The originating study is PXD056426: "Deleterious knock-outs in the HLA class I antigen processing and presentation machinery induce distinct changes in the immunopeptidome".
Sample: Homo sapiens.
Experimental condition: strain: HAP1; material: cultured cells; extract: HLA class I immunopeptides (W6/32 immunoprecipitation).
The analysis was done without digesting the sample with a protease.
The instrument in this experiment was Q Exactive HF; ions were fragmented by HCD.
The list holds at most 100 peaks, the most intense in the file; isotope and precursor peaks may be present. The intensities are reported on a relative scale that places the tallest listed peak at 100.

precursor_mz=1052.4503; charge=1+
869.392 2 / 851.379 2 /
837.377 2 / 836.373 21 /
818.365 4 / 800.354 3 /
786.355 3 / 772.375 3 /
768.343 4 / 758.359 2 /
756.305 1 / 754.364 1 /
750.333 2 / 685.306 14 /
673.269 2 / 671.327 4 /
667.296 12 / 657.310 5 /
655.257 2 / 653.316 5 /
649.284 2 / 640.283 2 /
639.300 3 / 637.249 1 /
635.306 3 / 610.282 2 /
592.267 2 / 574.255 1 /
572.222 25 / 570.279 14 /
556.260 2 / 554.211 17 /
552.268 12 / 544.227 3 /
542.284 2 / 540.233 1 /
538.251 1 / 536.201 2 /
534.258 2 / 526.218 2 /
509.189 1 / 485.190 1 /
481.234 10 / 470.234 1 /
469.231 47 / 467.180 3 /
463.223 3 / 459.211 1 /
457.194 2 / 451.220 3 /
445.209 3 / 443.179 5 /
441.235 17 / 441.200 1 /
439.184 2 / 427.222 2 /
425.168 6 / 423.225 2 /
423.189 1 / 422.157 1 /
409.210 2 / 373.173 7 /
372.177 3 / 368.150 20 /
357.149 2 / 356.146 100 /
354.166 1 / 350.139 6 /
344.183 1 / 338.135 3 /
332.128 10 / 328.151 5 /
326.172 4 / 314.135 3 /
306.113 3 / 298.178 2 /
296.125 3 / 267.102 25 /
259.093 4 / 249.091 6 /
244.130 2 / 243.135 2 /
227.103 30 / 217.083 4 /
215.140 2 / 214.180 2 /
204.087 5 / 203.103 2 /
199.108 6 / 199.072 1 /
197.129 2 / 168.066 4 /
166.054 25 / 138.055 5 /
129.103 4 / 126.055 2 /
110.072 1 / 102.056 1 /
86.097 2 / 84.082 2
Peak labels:
86.097 Imm-L/I
102.056 Imm-E
166.054 y1
203.103 y2-64
217.083 b2
249.091 y2-18
267.102 y2
314.135 b3
326.172 int. EIT-18
338.135 int. EPE-18
344.183 int. EIT
350.139 y3-18
354.166 int. EEI-18
356.146 int. EPE
357.149 int. EPE iso1
368.150 y3
372.177 int. EEI
425.168 b4-18
443.179 b4
463.223 y4-18
469.231 int. PEEI
470.234 int. PEEI iso1
481.234 y4
485.190 int. EPEE
544.227 a5
554.211 b5-18
570.279 int. PEEIT
572.222 b5
592.267 y5-18
610.282 y5
657.310 a6
667.296 b6-18
671.327 int. PEEITT
685.306 b6
758.359 a7
768.343 b7-18
772.375 y7-64
786.355 b7
818.365 y7-18
836.373 y7
837.377 y7 iso1
869.392 b8-18
Suggested sequence: SEPEEITTM(ox)
Reliability: 0.99
Alternatives: nothing close
PTMs: oxidation on M9
Molecular formula: C42H69N9O20S
Explained intensity: 68%
Cleavages seen: 7 of 8
Protein: Cleavage and polyadenylation specificity factor subunit 3 (CPSF3, Q9UKF6)